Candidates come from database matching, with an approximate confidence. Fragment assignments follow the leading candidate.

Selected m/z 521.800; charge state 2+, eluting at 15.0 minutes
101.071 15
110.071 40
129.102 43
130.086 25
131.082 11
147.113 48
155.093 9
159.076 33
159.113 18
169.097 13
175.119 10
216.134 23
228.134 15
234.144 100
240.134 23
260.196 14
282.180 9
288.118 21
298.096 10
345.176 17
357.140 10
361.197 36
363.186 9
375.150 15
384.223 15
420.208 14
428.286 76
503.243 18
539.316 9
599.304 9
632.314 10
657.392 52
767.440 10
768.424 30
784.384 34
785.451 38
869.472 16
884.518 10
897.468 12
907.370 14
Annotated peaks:
mz,ion
147.113,y1
260.196,y2
428.286,y4
657.392,y6
785.451,y7
884.518,y8
159.076,b2
129.102,y1-H2O
130.086,y1-NH3
539.316,y5-NH3
767.440,y7-H2O
768.424,y7-NH3
384.223,y7-H2O++
240.134,b3-H2O
131.082,a2
169.097,internal PA
228.134,internal VQ
282.180,internal PAI
101.071,immonium Q
Rank 1: ASVQTQPAIK
Estimated confidence: almost certain
Next best: none
PTMs: none
Calculated monoisotopic mass: 1041.5819 Da
Intensity explained: 52%
From protein: BRCA1-associated RING domain protein 1 (BARD1, Q99728)
Observed mass: 1041.585 Da

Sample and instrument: Sample source (organism): Homo sapiens. Sample details: strain: HEK293; material: cells; extract: total proteome; method: SILAC labelling; fraction: 08. Digested with trypsin. Fragmentation was done with HCD.